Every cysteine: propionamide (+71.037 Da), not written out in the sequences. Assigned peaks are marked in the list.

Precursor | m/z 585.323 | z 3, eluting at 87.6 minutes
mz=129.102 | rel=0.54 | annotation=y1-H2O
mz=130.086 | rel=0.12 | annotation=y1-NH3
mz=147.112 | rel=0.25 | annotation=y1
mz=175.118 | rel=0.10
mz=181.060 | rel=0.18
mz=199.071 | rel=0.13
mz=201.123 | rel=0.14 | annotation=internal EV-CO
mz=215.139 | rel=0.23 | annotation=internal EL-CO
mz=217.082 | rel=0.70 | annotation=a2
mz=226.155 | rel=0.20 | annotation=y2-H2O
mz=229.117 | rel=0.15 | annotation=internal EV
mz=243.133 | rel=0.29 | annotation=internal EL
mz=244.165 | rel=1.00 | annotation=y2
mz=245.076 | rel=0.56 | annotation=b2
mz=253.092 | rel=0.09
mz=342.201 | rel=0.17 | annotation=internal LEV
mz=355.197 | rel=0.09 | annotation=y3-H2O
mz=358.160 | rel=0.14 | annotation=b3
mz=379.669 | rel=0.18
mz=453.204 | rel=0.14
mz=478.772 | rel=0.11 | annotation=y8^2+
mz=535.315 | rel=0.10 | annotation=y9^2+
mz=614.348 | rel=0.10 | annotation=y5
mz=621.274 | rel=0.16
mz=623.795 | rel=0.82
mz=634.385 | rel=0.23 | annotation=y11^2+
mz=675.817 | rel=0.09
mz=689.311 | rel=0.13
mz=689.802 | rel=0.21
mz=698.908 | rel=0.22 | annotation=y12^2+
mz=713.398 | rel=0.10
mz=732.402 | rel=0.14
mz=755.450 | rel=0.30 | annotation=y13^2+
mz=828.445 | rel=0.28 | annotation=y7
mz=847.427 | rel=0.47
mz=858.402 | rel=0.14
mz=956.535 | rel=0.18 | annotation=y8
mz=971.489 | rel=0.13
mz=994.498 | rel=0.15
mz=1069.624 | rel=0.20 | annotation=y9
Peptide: DELEVVLKDVLQEPK - 99%
Mods: none; Intensity explained: 65%; Bonds covered: 9 of 14; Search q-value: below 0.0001; Neutral mass: 1752.947 Da; Order taken from the database: D1-E2, D9-V10, L11-E13

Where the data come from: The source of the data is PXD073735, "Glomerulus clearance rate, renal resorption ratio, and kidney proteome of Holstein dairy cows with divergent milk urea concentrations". The sample was obtained from Bos taurus. Recorded for this sample: strain: German Holstein; material: kidney cortex and medulla; medium: total mixed ration, 15% crude protein. The digestion used trypsin. Mass spectrometer: Q Exactive HF.